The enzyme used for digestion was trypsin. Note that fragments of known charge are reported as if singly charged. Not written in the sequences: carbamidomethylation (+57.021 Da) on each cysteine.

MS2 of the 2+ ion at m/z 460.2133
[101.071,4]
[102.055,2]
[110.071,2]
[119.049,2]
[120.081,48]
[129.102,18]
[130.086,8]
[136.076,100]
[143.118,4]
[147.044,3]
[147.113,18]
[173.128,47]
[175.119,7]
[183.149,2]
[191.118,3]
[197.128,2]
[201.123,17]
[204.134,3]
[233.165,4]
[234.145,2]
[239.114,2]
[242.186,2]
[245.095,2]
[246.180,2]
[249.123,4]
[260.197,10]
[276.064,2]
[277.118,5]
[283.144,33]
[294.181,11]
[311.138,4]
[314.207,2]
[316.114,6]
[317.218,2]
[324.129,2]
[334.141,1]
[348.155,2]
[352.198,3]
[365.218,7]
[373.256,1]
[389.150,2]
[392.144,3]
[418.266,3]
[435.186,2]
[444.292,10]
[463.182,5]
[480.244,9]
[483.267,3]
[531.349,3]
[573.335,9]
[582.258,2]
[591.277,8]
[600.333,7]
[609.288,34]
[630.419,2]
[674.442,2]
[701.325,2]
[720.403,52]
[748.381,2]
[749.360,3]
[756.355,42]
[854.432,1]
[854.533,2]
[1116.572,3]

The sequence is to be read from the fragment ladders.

Precursor: m/z 460.2133; charge: 2+; neutral mass: 918.412 Da.

y series (read from the C-terminus; start 19.018, water plus a proton):
y1 147.113: +128.095 = K
y2 294.181: +147.068 = F
y3 365.218: +71.037 = A
y4 480.244: +115.026 = D
y5 609.288: +129.044 = E
y6 756.355: +147.067 = F
From the last y ion to the whole peptide (MH+): 163.06 = Y

matched_peptide = YFEDAFK; calculated_mass = 918.412 Da.

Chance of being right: 99%
Fragment annotation:
* 102.055 = immonium E
* 120.081 = immonium F
* 129.102 = y1-H2O
* 130.086 = y1-NH3
* 136.076 = immonium Y
* 147.113 = y1
* 249.123 = FE-CO internal
* 277.118 = FE internal
* 283.144 = a2
* 294.181 = y2
* 311.138 = b2
* 316.114 = EDA internal
* 334.141 = DAF internal
* 365.218 = y3
* 392.144 = FED internal
* 463.182 = FEDA internal
* 480.244 = y4
* 591.277 = y5-H2O
* 609.288 = y5
* 756.355 = y6